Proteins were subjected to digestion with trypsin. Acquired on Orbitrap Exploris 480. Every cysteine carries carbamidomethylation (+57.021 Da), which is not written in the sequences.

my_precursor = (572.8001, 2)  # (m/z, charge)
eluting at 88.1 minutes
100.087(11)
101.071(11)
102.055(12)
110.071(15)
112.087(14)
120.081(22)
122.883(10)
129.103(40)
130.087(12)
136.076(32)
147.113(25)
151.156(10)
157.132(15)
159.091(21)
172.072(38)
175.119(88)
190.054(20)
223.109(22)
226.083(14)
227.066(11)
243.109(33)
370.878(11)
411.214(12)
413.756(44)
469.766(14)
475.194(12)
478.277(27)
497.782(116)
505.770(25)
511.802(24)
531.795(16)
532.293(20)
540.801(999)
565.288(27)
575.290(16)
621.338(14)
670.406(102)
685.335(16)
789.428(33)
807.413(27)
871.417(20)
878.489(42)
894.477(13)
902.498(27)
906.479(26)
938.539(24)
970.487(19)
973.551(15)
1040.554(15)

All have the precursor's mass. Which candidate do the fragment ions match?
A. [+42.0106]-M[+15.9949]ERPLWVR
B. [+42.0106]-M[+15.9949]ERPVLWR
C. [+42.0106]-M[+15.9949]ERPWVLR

[+42.0106]-M[+15.9949]ERPLWVR (A).

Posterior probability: 99%
Explained peaks: 175.119 y1, 670.406 y5, 413.756 y6++, 478.277 y7++, 190.054 b1, 475.194 b3, 685.335 b5, 871.417 b6, 970.487 b7, 469.766 y7-NH3++, 621.338 b5-CH4SO, 807.413 b6-CH4SO, 906.479 b7-CH4SO, 540.801 prec-CH4SO++, 102.055 Imm-E, 112.087 Imm-R-NH3, 159.091 Imm-W